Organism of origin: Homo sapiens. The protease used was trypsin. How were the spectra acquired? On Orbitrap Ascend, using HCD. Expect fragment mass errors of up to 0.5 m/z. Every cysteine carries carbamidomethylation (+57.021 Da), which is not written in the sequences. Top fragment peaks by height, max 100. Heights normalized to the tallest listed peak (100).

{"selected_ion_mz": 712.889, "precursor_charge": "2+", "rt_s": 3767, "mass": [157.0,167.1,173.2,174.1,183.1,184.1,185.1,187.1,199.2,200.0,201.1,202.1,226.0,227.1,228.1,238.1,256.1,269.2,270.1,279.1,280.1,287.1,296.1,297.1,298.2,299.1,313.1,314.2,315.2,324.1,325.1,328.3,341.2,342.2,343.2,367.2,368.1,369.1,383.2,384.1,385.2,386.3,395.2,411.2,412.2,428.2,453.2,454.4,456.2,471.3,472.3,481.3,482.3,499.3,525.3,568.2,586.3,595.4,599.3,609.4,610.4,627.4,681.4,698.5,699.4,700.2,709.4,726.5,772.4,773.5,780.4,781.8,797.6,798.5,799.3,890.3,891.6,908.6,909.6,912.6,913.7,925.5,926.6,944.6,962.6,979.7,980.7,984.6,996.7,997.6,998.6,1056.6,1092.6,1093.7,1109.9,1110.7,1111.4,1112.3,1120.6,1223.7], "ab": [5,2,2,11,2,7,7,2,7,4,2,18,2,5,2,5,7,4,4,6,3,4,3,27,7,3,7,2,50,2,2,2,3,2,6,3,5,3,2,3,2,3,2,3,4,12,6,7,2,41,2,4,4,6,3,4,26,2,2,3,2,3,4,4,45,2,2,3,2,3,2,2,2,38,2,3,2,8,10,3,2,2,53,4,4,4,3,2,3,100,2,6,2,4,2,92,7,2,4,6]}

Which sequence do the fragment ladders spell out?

The 2+ precursor at m/z 712.889 corresponds to a neutral mass of 1423.763 Da.

Reading the y ions from the C-terminus, with water plus a proton (19.018) as the start:
y 256.1: +237.1 = an open gap
y 343.2: +87.1 = S
y 471.3: +128.1 = K/Q
y 586.3: +115.0 = D
y 699.4: +113.1 = L/I
y 798.5: +99.1 = V
y 926.6: +128.1 = K/Q
y 997.6: +71.0 = A
y 1110.7: +113.1 = L/I
MH+ exceeds the last y ion by 314.1, corresponding to a mass that would fit K/Q + W

b series (read from the N-terminus; start 1.007, a proton):
b2 202.1: +201.1 = a mass that would fit N + S
b3 315.2: +113.1 = L/I
b4 428.2: +113.0 = L/I
b5 499.3: +71.1 = A
b6 627.4: +128.1 = K/Q
b7 726.5: +99.1 = V

Putting the steps together: <gap 201.1>LLA(K/Q)VLD(K/Q)S<gap 237.1>. This is not a full sequence. Each L may be isoleucine.

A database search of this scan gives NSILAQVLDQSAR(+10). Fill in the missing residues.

NS accounts for the 201.1 gap (calc. 201.075).
AR(+10) accounts for the 237.1 gap (calc. 237.146).
The whole peptide comes to 1423.766 Da, against 1423.763 measured.

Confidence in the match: firm
Assignments: 174.1 a2; 184.1 b2-H2O; 202.1 b2; 238.1 y2-H2O; 256.1 y2; 287.1 a3; 297.1 b3-H2O; 315.2 b3; 343.2 y3; 411.2 b4-NH3; 428.2 b4; 453.2 y4-H2O; 471.3 y4; 472.3 y4 13C; 481.3 b5-H2O; 482.3 b5-NH3; 499.3 b5; 586.3 y5; 609.4 b6-H2O; 627.4 b6; 681.4 y6-H2O; 699.4 y6; 709.4 b7-NH3; 726.5 b7; 780.4 y7-H2O; 798.5 y7; 799.3 y7 13C; 908.6 y8-H2O; 926.6 y8; 997.6 y9; 998.6 y9 13C; 1092.6 y10-H2O; 1110.7 y10